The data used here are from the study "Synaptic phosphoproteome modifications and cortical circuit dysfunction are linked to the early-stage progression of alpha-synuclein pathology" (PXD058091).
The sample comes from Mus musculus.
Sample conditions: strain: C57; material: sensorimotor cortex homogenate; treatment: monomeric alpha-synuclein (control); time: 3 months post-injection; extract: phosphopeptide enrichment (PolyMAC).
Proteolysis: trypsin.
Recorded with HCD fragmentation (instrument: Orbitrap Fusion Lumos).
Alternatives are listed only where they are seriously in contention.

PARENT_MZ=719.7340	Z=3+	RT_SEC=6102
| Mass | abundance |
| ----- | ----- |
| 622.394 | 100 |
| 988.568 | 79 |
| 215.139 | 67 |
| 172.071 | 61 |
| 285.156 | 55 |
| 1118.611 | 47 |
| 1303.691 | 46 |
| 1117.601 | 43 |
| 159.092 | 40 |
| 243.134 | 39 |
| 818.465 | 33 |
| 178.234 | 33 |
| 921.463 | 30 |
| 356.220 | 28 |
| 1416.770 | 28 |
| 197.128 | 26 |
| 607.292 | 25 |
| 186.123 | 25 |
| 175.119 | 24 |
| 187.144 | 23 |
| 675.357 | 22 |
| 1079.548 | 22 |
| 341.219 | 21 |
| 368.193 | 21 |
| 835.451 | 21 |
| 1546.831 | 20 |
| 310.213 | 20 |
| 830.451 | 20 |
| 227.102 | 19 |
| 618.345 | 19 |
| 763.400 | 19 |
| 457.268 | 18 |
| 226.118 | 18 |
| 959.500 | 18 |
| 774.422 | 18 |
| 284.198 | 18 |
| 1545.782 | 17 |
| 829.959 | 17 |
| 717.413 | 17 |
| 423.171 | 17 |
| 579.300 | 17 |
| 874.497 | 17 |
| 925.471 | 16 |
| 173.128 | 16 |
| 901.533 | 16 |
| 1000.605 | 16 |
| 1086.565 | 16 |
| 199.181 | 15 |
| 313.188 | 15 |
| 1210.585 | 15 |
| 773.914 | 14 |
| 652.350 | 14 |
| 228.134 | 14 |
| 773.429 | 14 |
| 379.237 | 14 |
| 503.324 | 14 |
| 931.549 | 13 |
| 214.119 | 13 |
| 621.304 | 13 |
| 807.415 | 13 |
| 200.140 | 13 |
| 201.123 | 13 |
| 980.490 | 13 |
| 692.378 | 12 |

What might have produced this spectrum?
NGLTLIELWEGLTVDDIKK
Posterior probability: 0.99

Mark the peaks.
W immonium 159.092; b2 172.071; b3 285.156; int(LIE) 356.220; b4-H2O 368.193; y8-H2O(2+) 457.268; y4 503.324; y5 618.345; y11(2+) 652.350; y6 717.413; y7 818.465; y14(2+) 829.959; y8 931.549; y9 988.568; y10 1117.601; y10 iso1 1118.611; y11 1303.691; y12 1416.770

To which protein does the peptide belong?
Succinyl-CoA:3-ketoacid coenzyme A transferase 1, mitochondrial (Oxct1, Q9D0K2), residues 482 to 500.

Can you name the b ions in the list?
b2 and b3.